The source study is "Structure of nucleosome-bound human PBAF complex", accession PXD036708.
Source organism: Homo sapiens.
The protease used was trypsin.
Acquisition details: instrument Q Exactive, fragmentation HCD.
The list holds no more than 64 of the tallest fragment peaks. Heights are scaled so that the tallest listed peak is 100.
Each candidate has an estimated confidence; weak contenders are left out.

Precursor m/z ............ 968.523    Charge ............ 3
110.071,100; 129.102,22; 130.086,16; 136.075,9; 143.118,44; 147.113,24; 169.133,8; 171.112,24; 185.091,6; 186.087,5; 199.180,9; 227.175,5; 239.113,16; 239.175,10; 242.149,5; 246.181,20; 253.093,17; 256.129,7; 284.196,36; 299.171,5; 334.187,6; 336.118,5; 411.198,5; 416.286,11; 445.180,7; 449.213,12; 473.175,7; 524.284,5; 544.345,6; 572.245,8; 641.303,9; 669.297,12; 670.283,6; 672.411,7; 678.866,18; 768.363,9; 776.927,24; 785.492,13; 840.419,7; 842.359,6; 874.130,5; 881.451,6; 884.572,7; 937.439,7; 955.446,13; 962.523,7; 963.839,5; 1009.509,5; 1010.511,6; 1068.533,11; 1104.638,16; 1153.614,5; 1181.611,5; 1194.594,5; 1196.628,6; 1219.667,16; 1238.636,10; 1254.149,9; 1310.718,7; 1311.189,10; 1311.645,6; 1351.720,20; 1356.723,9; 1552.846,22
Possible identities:
#1 GLILDSGATHTTAIPVHDGYVLQQGIVK: 0.99
PTMs: none; Molecular formula: C130H211N35O40; Share of listed intensity explained: 76%; Bonds covered: 15 of 27; Protein's organism: Homo sapiens; Observed mass: 2902.547 Da; Peptide ends: one end was not made by the enzyme
Annotation: 110.071 -> H immonium | 129.102 -> y1-18 | 130.086 -> y1-17 | 136.075 -> Y immonium | 143.118 -> a2 | 147.113 -> y1 | 171.112 -> b2 | 186.087 -> internal QG | 199.180 -> internal LI-28 | 227.175 -> internal LI | 239.113 -> internal TH | 242.149 -> internal LQ | 246.181 -> y2 | 253.093 -> internal HD | 284.196 -> b3 | 299.171 -> internal QGI | 334.187 -> internal PVH | 336.118 -> internal DGY | 411.198 -> internal ATHT | 416.286 -> y4 | 449.213 -> internal PVHD | 473.175 -> internal HDGY | 544.345 -> y5 | 669.297 -> internal PVHDGY | 678.866 -> y12^2 | 776.927 -> y14^2 | 785.492 -> y7 | 874.130 -> y25^3 | 962.523 -> precursor-18^3 | 1010.511 -> b20^2 | 1104.638 -> y10 | 1196.628 -> y23^2 | 1219.667 -> y11 | 1238.636 -> b13 | 1254.149 -> y24^2 | 1351.720 -> b14 | 1356.723 -> y12 | 1552.846 -> y14